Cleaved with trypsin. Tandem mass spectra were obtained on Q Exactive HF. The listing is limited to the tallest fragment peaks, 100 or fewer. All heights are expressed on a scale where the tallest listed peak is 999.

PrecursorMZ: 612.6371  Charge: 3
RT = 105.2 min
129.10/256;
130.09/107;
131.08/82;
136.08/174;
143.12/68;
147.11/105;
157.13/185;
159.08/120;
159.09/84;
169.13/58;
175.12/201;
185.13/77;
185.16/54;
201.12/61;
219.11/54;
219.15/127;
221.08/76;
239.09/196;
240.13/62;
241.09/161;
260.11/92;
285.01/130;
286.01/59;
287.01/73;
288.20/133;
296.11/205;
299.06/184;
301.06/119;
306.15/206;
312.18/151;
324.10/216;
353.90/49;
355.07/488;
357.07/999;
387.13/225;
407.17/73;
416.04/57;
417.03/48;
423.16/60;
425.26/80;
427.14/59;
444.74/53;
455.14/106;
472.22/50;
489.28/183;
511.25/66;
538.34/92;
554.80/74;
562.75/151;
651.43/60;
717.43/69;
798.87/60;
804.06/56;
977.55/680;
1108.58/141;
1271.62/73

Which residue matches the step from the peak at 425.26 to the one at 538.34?
The two peaks differ by 113.08; this matches leucine or isoleucine (L/I), residue mass 113.08.

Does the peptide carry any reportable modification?
Yes - carbamidomethylation on C5.

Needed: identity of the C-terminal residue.
Arginine, i.e. R.

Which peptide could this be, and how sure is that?
SAFVC(cam)YMPNDLLIHR
How sure: high
Runners-up: none found

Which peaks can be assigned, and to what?
175.12 y1 +R, 312.18 y2 +H, 425.26 y3 +I, 538.34 y4 +L, 651.43 y5 +L, 977.55 y8 +PND, 489.28 y8++, 1108.58 y9 +M, 554.80 y9++, 159.08 b2 +SA, 306.15 b3 +F, 131.08 a2, 407.17 FVC(cam) internal, 455.14 C(cam)YM internal, 136.08 Imm-Y

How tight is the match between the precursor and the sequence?
The m/z calculates to 612.6359, so the error is +2.0 ppm.

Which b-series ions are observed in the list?
b2 and b3.